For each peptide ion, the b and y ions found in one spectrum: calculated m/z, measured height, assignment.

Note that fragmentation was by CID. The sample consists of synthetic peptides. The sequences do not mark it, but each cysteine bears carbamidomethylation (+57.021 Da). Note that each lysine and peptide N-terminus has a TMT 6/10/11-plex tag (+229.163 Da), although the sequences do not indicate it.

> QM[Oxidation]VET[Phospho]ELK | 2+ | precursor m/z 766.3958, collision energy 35
358.23 ... 15 <b1>, 376.28 ... 60 <y1>, 400.21 ... 8 <y4++>, 464.73 ... 3 <y5++>, 489.36 ... 35 <y2>,
505.26 ... 14 <b2>, 514.27 ... 2 <y6++>, 587.79 ... 3 <y7++>, 604.33 ... 22 <b3>, 618.40 ... 60 <y3>,
733.38 ... 100 <b4>, 799.42 ... 5 <y4>, 914.39 ... 2 <b5>, 928.46 ... 5 <y5>, 1027.53 ... 8 <y6>,
1043.43 ... 8 <b6>, 1156.52 ... 24 <b7>, 1174.56 ... 7 <y7>

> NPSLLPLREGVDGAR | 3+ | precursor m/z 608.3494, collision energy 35
175.12 ... 1 <y1>, 303.18 ... 29 <y3>, 344.21 ... 8 <b1>, 418.20 ... 1 <y4>, 528.30 ... 3 <b3>,
535.29 ... 2 <y10++>, 560.86 ... 6 <b8++>, 574.29 ... 5 <y6>, 625.38 ... 2 <b9++>, 641.38 ... 9 <b4>,
648.38 ... 1 <y12++>, 703.34 ... 4 <y7>, 740.42 ... 9 <y14++>, 754.47 ... 9 <b5>, 760.94 ... 100 <b12++>,
789.45 ... 5 <b13++>, 824.96 ... 13 <b14++>

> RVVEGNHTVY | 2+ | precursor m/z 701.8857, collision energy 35
386.27 ... 5 <b1>, 442.76 ... 8 <b6++>, 485.34 ... 3 <b2>, 509.25 ... 5 <y9++>, 511.29 ... 48 <b7++>,
519.26 ... 6 <y4>, 561.81 ... 61 <b8++>, 584.41 ... 9 <b3>, 611.35 ... 100 <b9++>, 633.30 ... 2 <y5>,
690.32 ... 5 <y6>, 713.45 ... 21 <b4>, 770.47 ... 3 <b5>, 819.36 ... 3 <y7>, 884.52 ... 20 <b6>,
918.43 ... 2 <y8>, 1017.50 ... 3 <y9>, 1021.57 ... 9 <b7>

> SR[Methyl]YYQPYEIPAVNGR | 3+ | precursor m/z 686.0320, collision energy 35
307.17 ... 7 <y6++>, 317.20 ... 1 <b1>, 346.18 ... 1 <y3>, 407.23 ... 3 <b4++>, 445.25 ... 4 <y4>,
471.26 ... 22 <b5++>, 516.29 ... 6 <y5>, 519.78 ... 9 <b6++>, 558.30 ... 4 <y10++>, 601.31 ... 19 <b7++>,
613.34 ... 83 <y6>, 622.33 ... 3 <y11++>, 650.38 ... 2 <b3>, 665.84 ... 100 <b8++>, 722.38 ... 45 <b9++>,
726.43 ... 16 <y7>, 770.90 ... 2 <b10++>, 806.42 ... 9 <b11++>, 813.45 ... 3 <b4>, 855.47 ... 17 <y8>,
870.45 ... 2 <y14++>, 912.98 ... 3 <b13++>, 941.50 ... 18 <b5>, 1018.53 ... 4 <y9>, 1115.58 ... 13 <y10>,
1330.66 ... 6 <b8>, 1443.75 ... 4 <b9>

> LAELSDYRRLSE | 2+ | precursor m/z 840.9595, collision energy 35
343.25 ... 9 <b1>, 412.22 ... 1 <y6++>, 414.29 ... 7 <b2>, 504.28 ... 7 <y4>, 543.33 ... 24 <b3>,
569.80 ... 3 <y9++>, 589.32 ... 2 <b8++>, 634.32 ... 1 <y10++>, 656.42 ... 10 <b4>, 660.38 ... 3 <y5>,
667.37 ... 11 <b9++>, 669.84 ... 2 <y11++>, 723.92 ... 5 <b10++>, 743.45 ... 7 <b5>, 767.43 ... 34 <b11++>,
823.44 ... 100 <y6>, 858.48 ... 78 <b6>, 938.47 ... 3 <y7>, 1021.54 ... 3 <b7>, 1025.50 ... 1 <y8>,
1138.59 ... 7 <y9>, 1177.64 ... 4 <b8>, 1338.66 ... 2 <y11>